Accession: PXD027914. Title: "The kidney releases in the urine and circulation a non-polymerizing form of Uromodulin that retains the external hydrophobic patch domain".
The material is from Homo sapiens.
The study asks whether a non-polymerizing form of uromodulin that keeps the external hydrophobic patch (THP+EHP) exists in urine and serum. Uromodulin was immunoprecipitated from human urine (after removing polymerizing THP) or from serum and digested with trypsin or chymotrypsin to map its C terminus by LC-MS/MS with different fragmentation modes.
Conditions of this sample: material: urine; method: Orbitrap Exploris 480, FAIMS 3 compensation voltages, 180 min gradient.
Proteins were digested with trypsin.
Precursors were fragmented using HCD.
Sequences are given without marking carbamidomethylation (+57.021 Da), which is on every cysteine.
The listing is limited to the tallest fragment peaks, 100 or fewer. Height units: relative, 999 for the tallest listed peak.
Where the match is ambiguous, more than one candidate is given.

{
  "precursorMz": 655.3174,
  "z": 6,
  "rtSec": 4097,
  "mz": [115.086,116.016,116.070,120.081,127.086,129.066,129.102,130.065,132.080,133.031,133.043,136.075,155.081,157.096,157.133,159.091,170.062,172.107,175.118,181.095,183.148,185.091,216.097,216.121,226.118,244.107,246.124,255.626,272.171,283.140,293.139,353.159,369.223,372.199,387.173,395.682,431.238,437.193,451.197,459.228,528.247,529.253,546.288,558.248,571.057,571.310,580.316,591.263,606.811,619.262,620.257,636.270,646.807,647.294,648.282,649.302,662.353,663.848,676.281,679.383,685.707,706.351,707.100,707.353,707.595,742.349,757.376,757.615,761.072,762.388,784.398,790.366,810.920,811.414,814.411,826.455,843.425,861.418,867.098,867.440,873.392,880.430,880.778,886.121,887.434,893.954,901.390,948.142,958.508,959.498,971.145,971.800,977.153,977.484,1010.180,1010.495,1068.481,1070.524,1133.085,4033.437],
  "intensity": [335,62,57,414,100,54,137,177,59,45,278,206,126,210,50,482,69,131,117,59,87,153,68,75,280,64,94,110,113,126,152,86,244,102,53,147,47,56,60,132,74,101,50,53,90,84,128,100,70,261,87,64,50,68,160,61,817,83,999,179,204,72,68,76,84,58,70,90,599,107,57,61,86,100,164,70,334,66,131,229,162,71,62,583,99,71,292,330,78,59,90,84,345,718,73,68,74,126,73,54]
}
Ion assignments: imm F = 120.081, internal GP-CO = 127.086, internal GA = 129.066, imm C(cam) = 133.043, internal GP = 155.081, internal PS-CO = 157.096, imm W = 159.091, y1 = 175.118, internal PS = 185.091, internal SQ = 216.097, internal PQ = 226.118, internal WG = 244.107, y2 = 272.171, internal GPQ = 283.140, y3 = 369.223, b3 = 372.199, b7 2+ = 387.173, a4 = 431.238, b8 2+ = 451.197, b4 = 459.228, y4 = 529.253, a5 = 591.263, b5 = 619.262, a6 = 648.282, y11 2+ = 662.353, b6 = 676.281, y17 3+ = 685.707, y19 3+ = 761.072, y20 3+ = 814.411, y21 3+ = 843.425, y22 3+ = 867.098, y22 3+ iso1 = 867.440, a8 = 873.392, y23 3+ = 886.121, b8 = 901.390, y24 3+ = 948.142, y25 3+ = 977.153, y25 3+ iso1 = 977.484, y9 = 1070.524
Top hit: RSQSCGPQPSWGASCPELRPHVEPRPLPSFCPPR
Estimated confidence: 99%
Modifications: only the fixed ones
Calculated mass: 3925.8675 Da
Precursor mass error: -1.7 ppm
Matched intensity: 65%
Bond coverage: 20 of 33
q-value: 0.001